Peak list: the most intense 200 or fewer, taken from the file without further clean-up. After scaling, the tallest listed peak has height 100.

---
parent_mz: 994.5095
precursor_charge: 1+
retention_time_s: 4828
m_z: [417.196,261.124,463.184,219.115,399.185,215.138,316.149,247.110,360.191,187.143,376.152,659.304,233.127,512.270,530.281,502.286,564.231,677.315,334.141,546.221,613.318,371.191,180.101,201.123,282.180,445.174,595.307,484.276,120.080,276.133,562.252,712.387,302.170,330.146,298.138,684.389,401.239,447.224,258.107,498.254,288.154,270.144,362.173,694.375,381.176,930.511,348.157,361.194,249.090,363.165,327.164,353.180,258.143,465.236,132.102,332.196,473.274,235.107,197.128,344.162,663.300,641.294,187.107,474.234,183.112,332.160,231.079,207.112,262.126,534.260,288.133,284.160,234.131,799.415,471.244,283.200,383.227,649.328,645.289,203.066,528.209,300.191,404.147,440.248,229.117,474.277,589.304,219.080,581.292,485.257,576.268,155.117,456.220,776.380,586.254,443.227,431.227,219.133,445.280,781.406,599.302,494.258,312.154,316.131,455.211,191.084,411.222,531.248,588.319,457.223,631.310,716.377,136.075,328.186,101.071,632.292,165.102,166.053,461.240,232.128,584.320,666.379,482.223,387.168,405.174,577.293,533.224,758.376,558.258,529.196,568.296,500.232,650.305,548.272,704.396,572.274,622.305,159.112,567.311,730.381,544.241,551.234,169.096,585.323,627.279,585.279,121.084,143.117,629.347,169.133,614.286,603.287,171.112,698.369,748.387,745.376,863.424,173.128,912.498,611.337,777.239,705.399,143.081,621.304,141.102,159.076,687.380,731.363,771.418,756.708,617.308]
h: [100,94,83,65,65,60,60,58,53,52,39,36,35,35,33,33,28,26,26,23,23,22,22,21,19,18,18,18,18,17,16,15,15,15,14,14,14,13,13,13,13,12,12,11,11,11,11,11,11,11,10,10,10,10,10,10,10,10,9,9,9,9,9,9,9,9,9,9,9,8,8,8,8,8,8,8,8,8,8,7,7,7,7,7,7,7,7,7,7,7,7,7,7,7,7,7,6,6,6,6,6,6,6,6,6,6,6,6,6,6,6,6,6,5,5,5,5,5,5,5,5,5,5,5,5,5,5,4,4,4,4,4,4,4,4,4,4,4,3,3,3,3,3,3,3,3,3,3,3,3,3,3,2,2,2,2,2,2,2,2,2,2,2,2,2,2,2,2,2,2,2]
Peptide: TLSDIM[Oxidation]VSL
ID confidence: 0.99
Modified residues: oxidation on M6
Calculated mass: 993.5052 Da
Precursor mass error: -3.0 ppm
Matched intensity: 43%
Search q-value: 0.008
Stretches of unproven order: T1-L2
Identified fragments: 132.102 = y1 +L; 219.133 = y2 +S; 465.236 = y4 +M[Oxidation]V; 215.138 = b2 +TL; 302.170 = b3 +S; 417.196 = b4 +D; 530.281 = b5 +I; 677.315 = b6 +M[Oxidation]; 776.380 = b7 +V; 201.123 = y2-H2O; 300.191 = y3-H2O; 401.239 = y4-CH4SO; 447.224 = y4-H2O; 629.347 = y6-CH4SO; 716.377 = y7-CH4SO; 399.185 = b4-H2O; 512.270 = b5-H2O; 613.318 = b6-CH4SO; 659.304 = b6-H2O; 712.387 = b7-CH4SO; 758.376 = b7-H2O; 799.415 = b8-CH4SO; 187.143 = a2; 502.286 = a5; 748.387 = a7; 930.511 = precursor-CH4SO; 298.138 = int. LSD-H2O; 316.131 = int. M[Oxidation]VS-H2O; 316.149 = int. LSD; 334.141 = int. M[Oxidation]VS; 360.191 = int. IM[Oxidation]V; 376.152 = int. DIM[Oxidation]; 463.184 = int. SDIM[Oxidation]; 361.194 = int. IM[Oxidation]V M+1

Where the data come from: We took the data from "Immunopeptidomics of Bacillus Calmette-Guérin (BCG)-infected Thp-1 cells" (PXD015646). Experimental condition: organism: Homo sapiens infected with Mycobacterium bovis BCG; strain: THP-1; material: macrophage-like cells (PMA-differentiated); treatment: infection with BCG-GFP; extract: HLA class I-bound peptides (W6/32 immunoprecipitation); fraction: pooled odd HPLC fractions. The spectra come from peptides that were not subjected to protease digestion. Spectrometer: Orbitrap Fusion Lumos.